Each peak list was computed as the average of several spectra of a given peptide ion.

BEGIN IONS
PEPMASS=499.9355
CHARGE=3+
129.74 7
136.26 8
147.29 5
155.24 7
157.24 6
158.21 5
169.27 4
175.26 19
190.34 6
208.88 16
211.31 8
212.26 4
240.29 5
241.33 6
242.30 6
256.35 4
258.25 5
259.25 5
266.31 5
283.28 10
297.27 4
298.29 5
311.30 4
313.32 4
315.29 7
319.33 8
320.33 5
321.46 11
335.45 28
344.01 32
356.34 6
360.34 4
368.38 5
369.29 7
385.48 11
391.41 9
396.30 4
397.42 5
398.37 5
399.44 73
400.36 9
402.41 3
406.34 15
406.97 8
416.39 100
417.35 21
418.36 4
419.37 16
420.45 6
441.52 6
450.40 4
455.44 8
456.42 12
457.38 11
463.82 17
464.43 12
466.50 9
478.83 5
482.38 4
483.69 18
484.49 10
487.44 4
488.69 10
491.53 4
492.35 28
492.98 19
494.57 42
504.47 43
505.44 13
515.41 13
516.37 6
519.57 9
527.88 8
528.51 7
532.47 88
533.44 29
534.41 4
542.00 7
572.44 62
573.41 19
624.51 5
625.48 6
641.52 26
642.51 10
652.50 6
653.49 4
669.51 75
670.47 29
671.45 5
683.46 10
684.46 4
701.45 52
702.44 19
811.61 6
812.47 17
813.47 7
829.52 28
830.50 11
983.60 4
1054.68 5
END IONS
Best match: RVYLHQEGVPGSR, 0.99
PTMs: none
Calculated mass: 1496.7848 Da
Share of listed intensity explained: 65%
Backbone bonds with an ion: 10 of 12
Residues the ladder does not order: R1-V2, G11-S12
What each peak is: y1 (175.26); y3 (319.33); y4 (416.39); y4 2+ (208.88); y5 (515.41); y6 (572.44); y7 (701.45); y8 (829.52); b2 (256.35); b3 (419.37); b4 (532.47); b5 (669.51); b5 2+ (335.45); b6 2+ (399.44); b7 2+ (463.82); b8 (983.60); b8 2+ (492.35); b9 2+ (542.00); y1-H2O (157.24); y4-H2O (398.37); y7-H2O (683.46); y8-NH3 (812.47); y8-H2O 2+ (406.34); b5-NH3 (652.50); a4 (504.47); a5 (641.52); Imm-Y (136.26); y4 iso1 (417.35); b3 iso1 (420.45); b4 iso1 (533.44); y6 iso1 (573.41); b5 iso1 (670.47); y7 iso1 (702.44); y8-NH3 iso1 (813.47); y8 iso1 (830.50)

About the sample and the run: The sample was sourced from Zea mays. Note that fragmentation was by HCD. Expect fragment mass errors of up to 0.5 m/z.